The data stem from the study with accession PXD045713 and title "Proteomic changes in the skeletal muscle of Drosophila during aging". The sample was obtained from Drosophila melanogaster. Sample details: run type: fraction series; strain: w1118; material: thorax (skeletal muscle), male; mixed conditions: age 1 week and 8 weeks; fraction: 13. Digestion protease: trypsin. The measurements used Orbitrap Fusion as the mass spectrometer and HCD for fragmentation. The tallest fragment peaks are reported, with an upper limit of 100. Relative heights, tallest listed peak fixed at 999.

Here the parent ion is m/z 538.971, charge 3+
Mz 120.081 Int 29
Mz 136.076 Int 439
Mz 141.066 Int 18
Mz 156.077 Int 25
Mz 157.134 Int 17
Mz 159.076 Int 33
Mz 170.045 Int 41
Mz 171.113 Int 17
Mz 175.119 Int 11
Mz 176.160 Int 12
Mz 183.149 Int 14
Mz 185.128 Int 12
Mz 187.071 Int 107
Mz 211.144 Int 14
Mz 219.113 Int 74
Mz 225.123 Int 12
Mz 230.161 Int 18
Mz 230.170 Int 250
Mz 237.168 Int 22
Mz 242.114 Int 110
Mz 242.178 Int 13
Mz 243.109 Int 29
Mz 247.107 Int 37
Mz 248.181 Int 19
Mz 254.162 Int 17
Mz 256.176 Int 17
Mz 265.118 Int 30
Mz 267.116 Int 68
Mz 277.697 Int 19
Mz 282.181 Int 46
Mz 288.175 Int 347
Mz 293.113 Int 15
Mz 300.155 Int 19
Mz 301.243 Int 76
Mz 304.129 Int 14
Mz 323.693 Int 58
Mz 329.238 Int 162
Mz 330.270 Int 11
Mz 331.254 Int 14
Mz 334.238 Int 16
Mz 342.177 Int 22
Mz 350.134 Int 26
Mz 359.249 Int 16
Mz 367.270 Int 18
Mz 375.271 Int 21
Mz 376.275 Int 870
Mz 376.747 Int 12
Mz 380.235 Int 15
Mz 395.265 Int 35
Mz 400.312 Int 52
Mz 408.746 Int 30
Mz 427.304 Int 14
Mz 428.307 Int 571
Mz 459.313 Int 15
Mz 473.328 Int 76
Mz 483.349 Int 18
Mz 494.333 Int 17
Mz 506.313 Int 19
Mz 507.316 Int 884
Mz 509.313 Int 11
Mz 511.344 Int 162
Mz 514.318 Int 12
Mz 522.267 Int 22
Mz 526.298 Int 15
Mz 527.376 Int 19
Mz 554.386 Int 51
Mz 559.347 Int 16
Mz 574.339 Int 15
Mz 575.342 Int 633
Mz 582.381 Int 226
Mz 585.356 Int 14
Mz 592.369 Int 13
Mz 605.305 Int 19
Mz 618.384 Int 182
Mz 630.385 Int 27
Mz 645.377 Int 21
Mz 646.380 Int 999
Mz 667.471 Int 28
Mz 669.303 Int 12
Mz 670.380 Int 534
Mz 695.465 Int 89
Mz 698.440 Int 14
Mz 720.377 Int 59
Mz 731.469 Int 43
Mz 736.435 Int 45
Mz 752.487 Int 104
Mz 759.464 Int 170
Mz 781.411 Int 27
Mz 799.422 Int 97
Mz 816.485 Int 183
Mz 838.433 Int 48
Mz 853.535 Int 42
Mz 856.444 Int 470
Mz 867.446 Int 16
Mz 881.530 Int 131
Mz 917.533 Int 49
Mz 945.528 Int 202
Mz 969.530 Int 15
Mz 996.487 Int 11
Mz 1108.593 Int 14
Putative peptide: (tmt)-VVM(ox)ALGEYMK(tmt)
Certainty: very strong
Modified residues: a TMT 6/10/11-plex tag on the N-terminus, oxidation on M3 and a TMT 6/10/11-plex tag on K10 | Molecular formula: C67[13C]8H125N13[15N]2O19S2 | Explained intensity: 81% | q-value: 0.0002 | Precursor neutral mass: 1613.891 Da
Assignments: y(1) 376.28, y(2) 507.32, y(2)^2 254.16, y(3) 670.38, y(4) 799.42, y(5) 856.44, y(6) 969.53, b(1) 329.24, b(2) 428.31, b(3) 575.34, b(4) 646.38, b(5) 759.46, b(6) 816.49, b(7) 945.53, b(8) 1108.59, y(1)-NH3 359.25, y(4)-H2O 781.41, y(5)-H2O 838.43, b(3)-CH4SO 511.34, b(4)-CH4SO 582.38, b(5)-CH4SO 695.47, b(6)-CH4SO 752.49, b(7)-CH4SO 881.53, a(1) 301.24, a(2) 400.31, a(4) 618.38, a(5) 731.47, a(7) 917.53, AL-CO internal 157.13, GE-CO internal 159.08, LG internal 171.11, AL internal 185.13, GE internal 187.07, EY-CO internal 265.12, EY internal 293.11, LGE internal 300.16, GEY internal 350.13, imm(Y) 136.08, tag ion 230.17